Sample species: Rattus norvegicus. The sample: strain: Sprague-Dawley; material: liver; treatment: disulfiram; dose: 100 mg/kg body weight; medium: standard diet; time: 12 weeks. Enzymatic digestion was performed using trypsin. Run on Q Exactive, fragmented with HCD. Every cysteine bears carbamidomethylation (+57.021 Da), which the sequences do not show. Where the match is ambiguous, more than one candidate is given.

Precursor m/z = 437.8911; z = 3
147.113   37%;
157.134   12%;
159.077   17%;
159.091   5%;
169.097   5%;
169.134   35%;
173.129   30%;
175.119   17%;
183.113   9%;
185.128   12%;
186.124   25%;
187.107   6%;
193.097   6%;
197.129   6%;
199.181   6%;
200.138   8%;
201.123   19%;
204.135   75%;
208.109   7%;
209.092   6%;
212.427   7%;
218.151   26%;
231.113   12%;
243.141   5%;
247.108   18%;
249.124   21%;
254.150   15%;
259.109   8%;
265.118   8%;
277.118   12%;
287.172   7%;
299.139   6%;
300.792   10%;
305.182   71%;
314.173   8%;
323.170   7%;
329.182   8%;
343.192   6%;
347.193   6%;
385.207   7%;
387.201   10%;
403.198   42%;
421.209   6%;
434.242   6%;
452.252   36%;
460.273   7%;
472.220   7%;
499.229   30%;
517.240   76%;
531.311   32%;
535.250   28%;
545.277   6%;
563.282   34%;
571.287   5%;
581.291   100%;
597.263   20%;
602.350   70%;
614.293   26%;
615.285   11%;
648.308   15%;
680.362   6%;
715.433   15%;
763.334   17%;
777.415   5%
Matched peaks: 147.113 y1, 159.077 internal TG, 169.134 internal PV-CO, 186.124 y2-H2O, 187.107 y2-NH3, 197.129 internal PV, 204.135 y2, 231.113 internal FT-H2O, 249.124 internal FT, 259.109 internal EF-H2O, 265.118 a2, 277.118 internal EF, 287.172 y3-H2O, 305.182 y3, 403.198 b3-H2O, 421.209 b3, 434.242 y4-H2O, 452.252 y4, 517.240 b4-H2O, 535.250 b4, 563.282 y5-H2O, 581.291 y5, 614.293 b5-H2O, 615.285 b5-NH3, 680.362 y6, 777.415 y7
Candidates:
1. EYKNPVEFTGK	firm
Modifications: none
Formula: C60H90N14O19
Calculated mass: 1310.6507 Da
Mass error: +0.6 ppm
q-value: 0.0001
From protein: Flavin-containing monooxygenase 5 (Fmo5, Q8K4C0)
Protein positions: 176-186
Species: Rattus norvegicus
Neutral mass: 1310.651 Da
Residues whose order the peaks leave open: E1-K3